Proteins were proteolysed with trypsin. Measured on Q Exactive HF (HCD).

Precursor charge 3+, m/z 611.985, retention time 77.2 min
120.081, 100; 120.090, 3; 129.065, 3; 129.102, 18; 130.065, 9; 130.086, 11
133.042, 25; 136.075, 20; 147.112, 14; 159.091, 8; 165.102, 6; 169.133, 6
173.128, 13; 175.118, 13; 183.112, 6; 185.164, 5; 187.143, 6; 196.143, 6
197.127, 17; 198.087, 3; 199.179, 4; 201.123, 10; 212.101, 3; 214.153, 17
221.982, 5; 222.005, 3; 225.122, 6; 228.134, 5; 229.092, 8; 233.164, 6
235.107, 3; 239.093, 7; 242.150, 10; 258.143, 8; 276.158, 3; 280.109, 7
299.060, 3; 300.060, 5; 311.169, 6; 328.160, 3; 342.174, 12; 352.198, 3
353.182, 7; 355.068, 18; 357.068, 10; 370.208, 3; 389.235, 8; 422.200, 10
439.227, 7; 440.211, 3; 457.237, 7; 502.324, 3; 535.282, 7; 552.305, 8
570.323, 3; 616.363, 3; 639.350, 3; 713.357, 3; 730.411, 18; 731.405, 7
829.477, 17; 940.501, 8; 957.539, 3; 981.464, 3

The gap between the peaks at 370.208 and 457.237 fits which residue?
Observed 87.029, residue mass 87.032, matched to serine (S).

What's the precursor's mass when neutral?
1832.933 Da, from (m/z − 1.00728) × 3.

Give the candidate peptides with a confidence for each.
QIQSLC[Carbamidomethyl]FQVNNLLEK, 0.99

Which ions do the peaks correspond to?
120.08 imm. F; 129.10 y1-H2O; 130.09 y1-NH3; 133.04 imm. C(cam); 147.11 y1; 173.13 int(SL-CO); 183.11 int(SL-H2O); 201.12 int(SL); 214.15 a2; 225.12 b2-NH3; 228.13 int(QV); 229.09 int(NN); 242.15 b2; 258.14 y2-H2O; 276.16 y2; 328.16 int(VNN); 342.17 int(QVN); 352.20 b3-H2O; 353.18 b3-NH3; 370.21 b3; 389.24 y3; 439.23 b4-H2O; 440.21 b4-NH3; 457.24 b4; 502.32 y4; 552.31 b5-H2O; 570.32 b5; 616.36 y5; 730.41 y6; 829.48 y7; 940.50 y8-NH3; 957.54 y8

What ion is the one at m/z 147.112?
Peak at m/z 147.112, assigned y1: the last residue (K), charge 1+.

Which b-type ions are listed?
b2, b3, b4 and b5.

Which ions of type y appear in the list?
y1, y2, y3, y4, y5, y6, y7 and y8.